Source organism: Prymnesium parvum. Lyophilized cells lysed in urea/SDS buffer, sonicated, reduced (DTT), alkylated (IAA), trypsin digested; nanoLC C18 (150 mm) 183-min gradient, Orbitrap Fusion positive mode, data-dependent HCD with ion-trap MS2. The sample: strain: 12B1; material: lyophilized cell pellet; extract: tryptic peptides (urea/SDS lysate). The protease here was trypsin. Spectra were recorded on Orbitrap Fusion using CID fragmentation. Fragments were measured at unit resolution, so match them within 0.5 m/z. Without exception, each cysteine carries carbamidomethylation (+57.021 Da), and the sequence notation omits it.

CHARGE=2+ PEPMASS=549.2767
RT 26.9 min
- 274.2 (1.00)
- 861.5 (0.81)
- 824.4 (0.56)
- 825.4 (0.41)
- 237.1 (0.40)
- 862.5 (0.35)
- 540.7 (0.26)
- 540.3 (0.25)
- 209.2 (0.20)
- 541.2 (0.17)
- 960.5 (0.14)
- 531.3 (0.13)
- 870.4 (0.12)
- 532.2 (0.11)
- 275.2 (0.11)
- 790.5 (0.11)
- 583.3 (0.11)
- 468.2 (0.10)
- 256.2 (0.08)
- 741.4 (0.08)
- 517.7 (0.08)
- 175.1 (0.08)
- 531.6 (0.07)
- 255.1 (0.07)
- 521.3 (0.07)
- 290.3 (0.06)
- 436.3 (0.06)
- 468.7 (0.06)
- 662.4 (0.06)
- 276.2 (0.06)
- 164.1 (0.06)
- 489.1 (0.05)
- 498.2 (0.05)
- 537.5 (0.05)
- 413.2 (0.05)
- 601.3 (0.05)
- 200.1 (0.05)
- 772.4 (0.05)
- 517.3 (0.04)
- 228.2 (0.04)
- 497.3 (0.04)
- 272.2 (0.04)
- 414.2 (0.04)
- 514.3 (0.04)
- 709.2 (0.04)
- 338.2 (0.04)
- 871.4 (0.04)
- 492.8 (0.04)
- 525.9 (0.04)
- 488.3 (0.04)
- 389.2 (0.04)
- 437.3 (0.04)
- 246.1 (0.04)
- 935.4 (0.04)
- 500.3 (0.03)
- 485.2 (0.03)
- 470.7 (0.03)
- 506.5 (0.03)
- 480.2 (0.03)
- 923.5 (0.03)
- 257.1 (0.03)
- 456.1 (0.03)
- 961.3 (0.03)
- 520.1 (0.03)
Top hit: HVAQLCDVR, probability 99%
Modified residues: only the fixed ones; Molecular formula: C45H76N16O14S; Precursor error: -5.4 ppm; Residues the ladder does not order: L5-C6
Ion assignments: y(1) at 175.1, y(2) at 274.2, y(3) at 389.2, y(5) at 662.4, y(6) at 790.5, y(7) at 861.5, y(8) at 960.5, b(2) at 237.1, b(4) at 436.3, b(7) at 824.4, b(8) at 923.5, y(2)-H2O at 256.2, y(6)-H2O at 772.4, b(3)-H2O at 290.3, a(2) at 209.2, a(5) at 521.3, b(5)-H2O or y(4)-H2O at 531.3, prec-H2O(2+) at 540.3, y(7) iso1 at 862.5